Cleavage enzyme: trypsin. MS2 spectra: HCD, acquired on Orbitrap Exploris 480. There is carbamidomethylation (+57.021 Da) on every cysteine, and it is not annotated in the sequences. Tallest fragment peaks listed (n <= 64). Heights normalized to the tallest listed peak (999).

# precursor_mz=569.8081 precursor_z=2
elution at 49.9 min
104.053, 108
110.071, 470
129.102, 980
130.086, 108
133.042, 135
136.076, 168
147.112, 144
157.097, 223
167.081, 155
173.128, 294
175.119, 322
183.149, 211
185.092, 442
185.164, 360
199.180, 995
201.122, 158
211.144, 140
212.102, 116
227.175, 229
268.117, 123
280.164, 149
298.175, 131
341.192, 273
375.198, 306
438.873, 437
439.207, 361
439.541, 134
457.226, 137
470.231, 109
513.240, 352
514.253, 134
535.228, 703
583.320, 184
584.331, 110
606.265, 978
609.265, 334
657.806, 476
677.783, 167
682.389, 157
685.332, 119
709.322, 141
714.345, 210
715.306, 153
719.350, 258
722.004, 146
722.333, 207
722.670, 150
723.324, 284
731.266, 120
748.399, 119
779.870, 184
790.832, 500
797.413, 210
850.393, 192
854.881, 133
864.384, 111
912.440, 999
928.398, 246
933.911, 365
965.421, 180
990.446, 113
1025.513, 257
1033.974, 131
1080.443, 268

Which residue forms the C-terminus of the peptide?
Lysine, symbol K.

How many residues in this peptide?
10 residues.

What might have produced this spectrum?
1. IIDDVLEHGK (confident, 99%)

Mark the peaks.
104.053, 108 [?]
110.071, 470 [imm(H)]
129.102, 980 [y1-H2O]
130.086, 108 [y1-NH3]
133.042, 135 [?]
136.076, 168 [?]
147.112, 144 [y1]
157.097, 223 [?]
167.081, 155 [?]
173.128, 294 [?]
175.119, 322 [?]
183.149, 211 [?]
185.092, 442 [?]
185.164, 360 [?]
199.180, 995 [a2]
201.122, 158 [?]
211.144, 140 [?]
212.102, 116 [?]
227.175, 229 [b2]
268.117, 123 [?]
280.164, 149 [?]
298.175, 131 [?]
341.192, 273 [y3]
375.198, 306 [?]
438.873, 437 [?]
439.207, 361 [?]
439.541, 134 [?]
457.226, 137 [b4]
470.231, 109 [y4]
513.240, 352 [?]
514.253, 134 [?]
535.228, 703 [?]
583.320, 184 [y5]
584.331, 110 [?]
606.265, 978 [?]
609.265, 334 [?]
657.806, 476 [?]
677.783, 167 [?]
682.389, 157 [y6]
685.332, 119 [?]
709.322, 141 [?]
714.345, 210 [?]
715.306, 153 [?]
719.350, 258 [?]
722.004, 146 [?]
722.333, 207 [?]
722.670, 150 [?]
723.324, 284 [?]
731.266, 120 [?]
748.399, 119 [?]
779.870, 184 [?]
790.832, 500 [?]
797.413, 210 [y7]
850.393, 192 [?]
854.881, 133 [?]
864.384, 111 [?]
912.440, 999 [y8]
928.398, 246 [?]
933.911, 365 [?]
965.421, 180 [?]
990.446, 113 [?]
1025.513, 257 [y9]
1033.974, 131 [?]
1080.443, 268 [?]
Probably co-isolated: IPSISAKPEHHDDMLACAER, 4+, precursor 570.02. Ions: y1 175.12, b2 211.14, b3 298.18, y3 375.20, y4 535.23, y5 606.27, y6 719.35, y7 850.39, y8 965.42, y9 1080.44